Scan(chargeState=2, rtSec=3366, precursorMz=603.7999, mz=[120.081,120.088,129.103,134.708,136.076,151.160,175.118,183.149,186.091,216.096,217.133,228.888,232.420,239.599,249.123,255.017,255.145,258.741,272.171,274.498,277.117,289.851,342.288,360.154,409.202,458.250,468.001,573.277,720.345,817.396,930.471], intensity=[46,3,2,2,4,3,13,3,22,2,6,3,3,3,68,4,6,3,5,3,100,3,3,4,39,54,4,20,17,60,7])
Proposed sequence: FELPFDWPR
Reliability: 0.99
Modified residues: none
Elemental formula: C60H79N13O14
Intensity explained: 84%
Cleavages seen: 7 of 8
From protein: Histone-lysine N-methyltransferase 2D (KMT2D, O14686)
Precursor neutral mass: 1205.585 Da
Peak annotations:
175.118 → y1
272.171 → y2
458.250 → y3
573.277 → y4
720.345 → y5
817.396 → y6
409.202 → y6++
277.117 → b2
255.145 → y2-NH3
249.123 → a2
360.154 → int(PFD)
120.081 → F immonium

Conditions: Species of origin: Homo sapiens. Cleavage enzyme: trypsin. The fragments were produced by HCD.